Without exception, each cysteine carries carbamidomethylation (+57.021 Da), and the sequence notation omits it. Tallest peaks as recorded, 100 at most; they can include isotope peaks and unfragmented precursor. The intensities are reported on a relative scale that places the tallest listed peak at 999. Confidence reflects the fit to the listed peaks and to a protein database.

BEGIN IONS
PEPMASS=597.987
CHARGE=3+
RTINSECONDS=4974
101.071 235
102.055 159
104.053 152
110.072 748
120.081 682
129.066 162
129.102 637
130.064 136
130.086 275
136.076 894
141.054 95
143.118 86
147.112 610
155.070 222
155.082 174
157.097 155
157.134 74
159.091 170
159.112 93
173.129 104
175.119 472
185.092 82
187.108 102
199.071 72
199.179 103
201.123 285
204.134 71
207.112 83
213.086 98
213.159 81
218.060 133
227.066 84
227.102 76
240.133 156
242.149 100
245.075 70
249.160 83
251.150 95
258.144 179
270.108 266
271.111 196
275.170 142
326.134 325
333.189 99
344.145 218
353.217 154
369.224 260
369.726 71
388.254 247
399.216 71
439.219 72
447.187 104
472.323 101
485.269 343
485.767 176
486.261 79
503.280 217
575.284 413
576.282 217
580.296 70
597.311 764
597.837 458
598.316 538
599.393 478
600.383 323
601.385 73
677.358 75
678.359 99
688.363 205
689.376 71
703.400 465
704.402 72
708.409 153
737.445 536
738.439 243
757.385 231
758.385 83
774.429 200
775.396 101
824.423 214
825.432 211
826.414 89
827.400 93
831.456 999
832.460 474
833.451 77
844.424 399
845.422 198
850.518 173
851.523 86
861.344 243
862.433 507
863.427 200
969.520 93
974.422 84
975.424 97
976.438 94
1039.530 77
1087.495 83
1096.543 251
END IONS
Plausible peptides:
1. KPDYALSSVGASIDLQK (99%)
Mods: none
Elemental formula: C79H130N20O27
Bond coverage: 11 of 16
From protein: Sperm-associated antigen 4 protein (SPAG4, Q9NPE6)
Residues: 256-272
Taxon: Homo sapiens
Observed mass: 1790.939 Da
Peak assignments: 147.112 = y1 +K; 275.170 = y2 +Q; 388.254 = y3 +L; 503.280 = y4 +D; 703.400 = y6 +SI; 774.429 = y7 +A; 831.456 = y8 +G; 575.284 = b5; 688.363 = b6 +L; 775.396 = b7 +S; 862.433 = b8 +S; 129.102 = y1-H2O; 130.086 = y1-NH3; 258.144 = y2-NH3; 485.269 = y4-H2O; 486.261 = y4-NH3; 757.385 = b7-H2O; 844.424 = b8-H2O; 447.187 = int(PDYA); 101.071 = Q immonium; 136.076 = Y immonium; 704.402 = y6 isotope; 758.385 = b7-H2O isotope; 832.460 = y8 isotope; 845.422 = b8-H2O isotope

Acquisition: The sample is from Homo sapiens. The sample: material: ejaculated spermatozoa. Digestion protease: trypsin. Fragmentation by HCD.